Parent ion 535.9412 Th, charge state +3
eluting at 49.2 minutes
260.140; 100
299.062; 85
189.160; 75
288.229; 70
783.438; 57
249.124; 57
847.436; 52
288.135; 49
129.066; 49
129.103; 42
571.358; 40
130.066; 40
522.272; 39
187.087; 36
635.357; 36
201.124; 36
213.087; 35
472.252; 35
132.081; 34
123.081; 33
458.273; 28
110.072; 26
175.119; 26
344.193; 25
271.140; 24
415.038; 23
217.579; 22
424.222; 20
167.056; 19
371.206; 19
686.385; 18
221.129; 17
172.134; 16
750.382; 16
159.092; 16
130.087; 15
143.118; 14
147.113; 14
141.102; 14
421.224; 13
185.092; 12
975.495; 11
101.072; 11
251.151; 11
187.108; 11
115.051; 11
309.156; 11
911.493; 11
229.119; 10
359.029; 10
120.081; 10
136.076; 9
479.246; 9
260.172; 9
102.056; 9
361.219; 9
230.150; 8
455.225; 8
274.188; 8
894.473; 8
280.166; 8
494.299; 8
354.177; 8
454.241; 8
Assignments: a2 260.14 | y7-CH4SO 783.44 | y7 847.44 | b2 288.14 | y5-CH4SO 571.36 | y4 522.27 | y5 635.36 | internal TK(+114.04)Q 472.25 | y4-CH4SO 458.27 | y1 175.12 | y7(2+) 424.22 | y6-CH4SO 686.39 | y6 750.38 | immonium W 159.09 | y3 421.22 | y8 975.50 | immonium Q 101.07 | y8-CH4SO 911.49 | y8-H2O(2+) 479.25 | y2 274.19 | internal TK(+114.04)Q-H2O 454.24
Proposed peptides: {"TWTK(+114.04)QPDLTM(+15.99)VR": "almost certain"}
Chemical formula: C69H112N20O22S; Calculated monoisotopic mass: 1604.7981 Da; Backbone bonds with an ion: 9 of 11; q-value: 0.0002; Protein's organism: Homo sapiens; Neutral mass: 1604.802 Da

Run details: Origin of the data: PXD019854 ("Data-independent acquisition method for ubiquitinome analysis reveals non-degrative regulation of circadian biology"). This sample is of Homo sapiens origin. Conditions of this sample: strain: U2OS; material: cells; treatment: MG132 (proteasome inhibitor); dose: 10 µM; time: 4 h; medium: DMEM with 10% fetal bovine serum; extract: diGly (K-ε-GG) antibody enrichment; fraction: pool P1. Digestion of the proteins employed trypsin. Fragmentation: HCD; instrument: Q Exactive.